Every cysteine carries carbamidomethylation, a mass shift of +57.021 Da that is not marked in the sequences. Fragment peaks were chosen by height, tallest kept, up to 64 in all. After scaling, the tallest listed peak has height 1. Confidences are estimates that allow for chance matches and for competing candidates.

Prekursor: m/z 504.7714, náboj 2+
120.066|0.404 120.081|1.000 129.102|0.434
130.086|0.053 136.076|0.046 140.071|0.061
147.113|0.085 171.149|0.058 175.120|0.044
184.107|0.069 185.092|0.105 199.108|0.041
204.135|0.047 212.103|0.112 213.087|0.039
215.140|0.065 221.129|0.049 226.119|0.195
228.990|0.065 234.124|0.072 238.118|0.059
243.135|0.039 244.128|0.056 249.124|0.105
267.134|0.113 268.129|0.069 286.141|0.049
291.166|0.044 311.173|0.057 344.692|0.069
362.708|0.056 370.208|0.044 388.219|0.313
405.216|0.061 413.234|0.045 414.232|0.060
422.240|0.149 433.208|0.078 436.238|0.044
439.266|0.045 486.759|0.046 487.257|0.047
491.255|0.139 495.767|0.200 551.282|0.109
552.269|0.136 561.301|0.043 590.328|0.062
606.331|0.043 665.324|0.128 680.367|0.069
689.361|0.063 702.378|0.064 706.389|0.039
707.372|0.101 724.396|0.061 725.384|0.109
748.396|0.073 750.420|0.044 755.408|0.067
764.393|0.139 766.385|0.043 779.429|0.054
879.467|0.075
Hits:
1. QTVKPSTFT: confident
Modified residues: none
Mass error: -0.5 ppm
Bond coverage: 5 of 8
Measured neutral mass: 1007.528 Da
Residues the ladder does not order: Q1-T2, P5-T7
Explained peaks:
120.066|0.404 [y1] 120.081|1.000 [immonium F] 129.102|0.434 [?]
130.086|0.053 [?] 136.076|0.046 [?] 140.071|0.061 [?]
147.113|0.085 [?] 171.149|0.058 [?] 175.120|0.044 [?]
184.107|0.069 [?] 185.092|0.105 [?] 199.108|0.041 [?]
204.135|0.047 [?] 212.103|0.112 [b2-H2O] 213.087|0.039 [b2-NH3]
215.140|0.065 [?] 221.129|0.049 [?] 226.119|0.195 [?]
228.990|0.065 [?] 234.124|0.072 [?] 238.118|0.059 [?]
243.135|0.039 [?] 244.128|0.056 [?] 249.124|0.105 [y2-H2O]
267.134|0.113 [y2] 268.129|0.069 [internal PST-H2O] 286.141|0.049 [internal PST]
291.166|0.044 [?] 311.173|0.057 [b3-H2O] 344.692|0.069 [?]
362.708|0.056 [b7-H2O 2+] 370.208|0.044 [?] 388.219|0.313 [?]
405.216|0.061 [?] 413.234|0.045 [?] 414.232|0.060 [internal KPST]
422.240|0.149 [?] 433.208|0.078 [internal PSTF] 436.238|0.044 [b8-H2O 2+]
439.266|0.045 [b4-H2O] 486.759|0.046 [?] 487.257|0.047 [?]
491.255|0.139 [?] 495.767|0.200 [precursor-H2O 2+] 551.282|0.109 [?]
552.269|0.136 [y5] 561.301|0.043 [?] 590.328|0.062 [?]
606.331|0.043 [?] 665.324|0.128 [?] 680.367|0.069 [y6]
689.361|0.063 [?] 702.378|0.064 [?] 706.389|0.039 [?]
707.372|0.101 [?] 724.396|0.061 [b7-H2O] 725.384|0.109 [b7-NH3]
748.396|0.073 [?] 750.420|0.044 [?] 755.408|0.067 [?]
764.393|0.139 [?] 766.385|0.043 [?] 779.429|0.054 [y7]
879.467|0.075 [?]

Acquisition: Conditions of this sample: organism: Metallosphaera javensis; material: whole cells; treatment: none (host monoculture). The digesting enzyme was trypsin. Mass spectrometer: Orbitrap Exploris 480. Fragmentation method: HCD.